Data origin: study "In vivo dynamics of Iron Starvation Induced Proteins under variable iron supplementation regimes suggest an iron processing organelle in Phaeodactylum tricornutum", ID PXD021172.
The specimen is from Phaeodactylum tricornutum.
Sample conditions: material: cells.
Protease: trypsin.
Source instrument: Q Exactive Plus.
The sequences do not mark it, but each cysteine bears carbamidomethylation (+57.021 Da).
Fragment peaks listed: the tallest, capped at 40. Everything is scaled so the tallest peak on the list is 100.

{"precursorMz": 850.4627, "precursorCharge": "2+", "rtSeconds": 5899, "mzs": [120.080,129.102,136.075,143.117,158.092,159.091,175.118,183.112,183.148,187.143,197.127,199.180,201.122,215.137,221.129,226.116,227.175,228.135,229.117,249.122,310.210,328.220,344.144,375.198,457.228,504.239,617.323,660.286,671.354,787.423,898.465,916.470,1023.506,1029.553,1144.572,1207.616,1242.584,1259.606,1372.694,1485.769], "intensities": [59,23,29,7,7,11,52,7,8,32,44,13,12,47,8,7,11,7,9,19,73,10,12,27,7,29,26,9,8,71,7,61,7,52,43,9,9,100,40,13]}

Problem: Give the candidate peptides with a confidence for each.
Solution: LTLLDDLEGLLEAER
Match confidence: high

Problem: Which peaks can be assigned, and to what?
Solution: 158.09 = y1-17, 175.12 = y1, 187.14 = a2, 197.13 = b2-18, 199.18 = LL-28 internal, 201.12 = LD-28 internal, 215.14 = b2, 227.18 = LL internal, 229.12 = LD internal, 310.21 = b3-18, 328.22 = b3, 344.14 = LDD internal, 375.20 = y3, 457.23 = LLDD internal, 504.24 = y4, 617.32 = y5, 671.35 = b6, 787.42 = y7, 898.47 = y8-18, 916.47 = y8, 1029.55 = y9, 1144.57 = y10, 1242.58 = y11-17, 1259.61 = y11, 1372.69 = y12, 1485.77 = y13

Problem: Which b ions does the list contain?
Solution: b2, b3 and b6.

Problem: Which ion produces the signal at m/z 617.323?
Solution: The peak at m/z 617.323 is the ion y5, which here means the last 5 residues (LEAER), charge 1+.

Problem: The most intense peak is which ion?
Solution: Peak at m/z 1259.606, assigned y11: the last 11 residues (DDLEGLLEAER), charge 1+.

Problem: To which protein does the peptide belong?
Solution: SWIRM domain-containing protein (PTTT1_LOCUS28232, A0A8J9S944), residues 638 to 652.